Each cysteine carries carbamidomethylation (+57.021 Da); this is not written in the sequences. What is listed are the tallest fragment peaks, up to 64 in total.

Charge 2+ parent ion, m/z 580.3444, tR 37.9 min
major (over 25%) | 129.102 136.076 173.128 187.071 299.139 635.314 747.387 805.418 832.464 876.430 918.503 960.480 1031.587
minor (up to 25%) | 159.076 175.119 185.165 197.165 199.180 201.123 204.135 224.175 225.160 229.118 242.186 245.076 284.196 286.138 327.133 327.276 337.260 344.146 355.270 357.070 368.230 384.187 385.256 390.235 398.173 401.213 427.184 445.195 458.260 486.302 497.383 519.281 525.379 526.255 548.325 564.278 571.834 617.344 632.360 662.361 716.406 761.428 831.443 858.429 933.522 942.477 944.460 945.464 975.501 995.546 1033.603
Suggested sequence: KLLGLAYPER (very strong, 99%)
Modified residues: none | Elemental formula: C54H90N14O14 | Calculated monoisotopic mass: 1158.6761 Da | Share of listed intensity explained: 34% | Source protein: ATP-binding cassette sub-family B member 10, mitochondrial (ABCB10, Q9NRK6) | Residues: 159-168 | Protein's organism: Homo sapiens | Observed mass: 1158.674 Da | Order not fixed by the main ion series: G4-L5, P8-E9
Matched peaks: 918.503 = y8, 805.418 = y7, 1031.587 = y9, 136.076 = Imm-Y, 635.314 = y5, 175.119 = y1, 564.278 = y4, 401.213 = y3, 355.270 = b3, 242.186 = b2, 384.187 = y3-NH3, 337.260 = b3-H2O, 571.834 = prec-NH3++, 225.160 = b2-NH3, 525.379 = b5, 224.175 = b2-H2O, 497.383 = a5, 284.196 = int. LLG, 327.276 = a3

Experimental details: Sample source (organism): Homo sapiens. Digestion of the proteins employed trypsin. For these spectra the fragmentation method was HCD.